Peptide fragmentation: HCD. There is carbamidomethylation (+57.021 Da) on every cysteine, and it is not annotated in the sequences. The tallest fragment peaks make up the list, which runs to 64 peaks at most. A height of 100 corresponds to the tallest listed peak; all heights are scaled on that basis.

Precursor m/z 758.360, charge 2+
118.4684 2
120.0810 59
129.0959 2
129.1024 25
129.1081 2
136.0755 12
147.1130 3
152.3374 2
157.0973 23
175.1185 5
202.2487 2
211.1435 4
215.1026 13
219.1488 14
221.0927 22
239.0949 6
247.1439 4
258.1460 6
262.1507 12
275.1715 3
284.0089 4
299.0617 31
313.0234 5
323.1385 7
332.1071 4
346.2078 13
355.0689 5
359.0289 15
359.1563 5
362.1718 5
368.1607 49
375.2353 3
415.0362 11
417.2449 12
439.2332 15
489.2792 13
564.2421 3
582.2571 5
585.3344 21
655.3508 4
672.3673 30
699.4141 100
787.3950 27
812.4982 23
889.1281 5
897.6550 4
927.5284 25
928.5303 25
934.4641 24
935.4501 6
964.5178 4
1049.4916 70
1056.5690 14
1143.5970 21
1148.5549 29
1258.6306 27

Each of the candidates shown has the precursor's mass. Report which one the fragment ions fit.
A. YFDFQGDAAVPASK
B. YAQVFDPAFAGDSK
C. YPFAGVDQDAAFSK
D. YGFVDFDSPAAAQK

D
Series b and y, matched ions: 1 for A, 1 for B, 1 for C and 13 for D.

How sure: confident
Ion assignments:
120.0810,immonium F
129.1024,y1-H2O+
136.0755,immonium Y
147.1130,y1+
215.1026,int(VD)
219.1488,int(FV-CO)
221.0927,b2+
247.1439,int(FV)
258.1460,y2-NH3+
275.1715,y2+
346.2078,y3+
362.1718,int(FVD)
368.1607,b3+
417.2449,y4+
439.2332,int(PAAAQ)
564.2421,b5-H2O+
582.2571,b5+
585.3344,y6+
672.3673,y7+
787.3950,y8+
934.4641,y9+
1049.4916,y10+
1148.5549,y11+